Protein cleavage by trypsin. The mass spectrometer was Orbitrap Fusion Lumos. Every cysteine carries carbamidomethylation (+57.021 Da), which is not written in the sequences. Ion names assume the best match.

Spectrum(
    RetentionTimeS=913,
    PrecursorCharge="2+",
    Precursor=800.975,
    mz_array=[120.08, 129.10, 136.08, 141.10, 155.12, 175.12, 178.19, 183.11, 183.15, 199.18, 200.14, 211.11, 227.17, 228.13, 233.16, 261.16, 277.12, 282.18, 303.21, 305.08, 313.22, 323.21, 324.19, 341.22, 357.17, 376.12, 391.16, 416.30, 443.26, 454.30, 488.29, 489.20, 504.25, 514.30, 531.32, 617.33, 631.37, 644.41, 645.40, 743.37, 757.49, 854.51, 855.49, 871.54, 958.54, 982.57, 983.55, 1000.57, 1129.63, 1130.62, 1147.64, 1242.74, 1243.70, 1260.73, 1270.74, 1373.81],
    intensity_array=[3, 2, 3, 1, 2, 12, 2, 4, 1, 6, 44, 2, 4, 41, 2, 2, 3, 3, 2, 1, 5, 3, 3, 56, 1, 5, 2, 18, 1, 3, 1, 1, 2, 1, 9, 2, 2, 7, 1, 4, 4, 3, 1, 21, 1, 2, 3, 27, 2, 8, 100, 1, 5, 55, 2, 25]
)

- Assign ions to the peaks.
  y1 +R	175.12
y2 +K	303.21
y3 +L	416.30
y4 +D	531.32
y5 +I	644.41
y6 +L	757.49
y7 +N	871.54
y8 +E	1000.57
y9 +F	1147.64
y10 +I	1260.73
y11 +L	1373.81
b2 +NL	228.13
b3 +L	341.22
b4 +I	454.30
y4-NH3	514.30
y7-NH3	854.51
y8-H2O	982.57
y8-NH3	983.55
y9-H2O	1129.63
y9-NH3	1130.62
y10-NH3	1243.70
b2-NH3	211.11
b3-H2O	323.21
b3-NH3	324.19
a2	200.14
a3	313.22
LL-CO internal	199.18
LL internal	227.17
IF-CO internal	233.16
IF internal	261.16
FE internal	277.12
ENL internal	357.17
FEN internal	391.16
IFEN internal	504.25
imm. F	120.08

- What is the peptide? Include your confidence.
  NLLIFENLIDLKR (confidence 0.99)